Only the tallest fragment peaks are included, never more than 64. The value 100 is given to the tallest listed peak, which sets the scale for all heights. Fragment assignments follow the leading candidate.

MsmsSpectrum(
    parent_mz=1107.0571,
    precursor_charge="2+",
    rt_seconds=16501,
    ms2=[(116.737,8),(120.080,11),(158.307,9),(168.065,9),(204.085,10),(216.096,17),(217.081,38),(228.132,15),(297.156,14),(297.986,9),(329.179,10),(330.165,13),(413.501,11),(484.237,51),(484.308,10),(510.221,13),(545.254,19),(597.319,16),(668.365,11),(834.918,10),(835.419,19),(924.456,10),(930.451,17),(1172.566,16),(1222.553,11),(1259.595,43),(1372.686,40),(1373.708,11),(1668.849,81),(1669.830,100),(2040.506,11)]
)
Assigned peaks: 484.237: y4, 597.319: y5 +I, 668.365: y6 +A, 930.451: y8 +FD, 1172.566: y10 +EL, 1259.595: y11 +S, 1372.686: y12 +I, 1668.849: y15 +PAQ, 834.918: y15^2, 217.081: b2 +SE, 330.165: b3 +I, 545.254: b5 +NT, 216.096: internal-NT, 228.132: internal-IN, 297.156: internal-PAQ, 329.179: internal-INT, 120.080: imm F, 835.419: y15^2 iso1
Best match: SEINTPAQISELFDAISYSK
Match confidence: 99%
Mods: none | Chemical formula: C98H153N23O35 | Taxon: Homo sapiens | Neutral mass: 2212.100 Da

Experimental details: Organism of origin: Homo sapiens. The spectra were recorded with HCD fragmentation.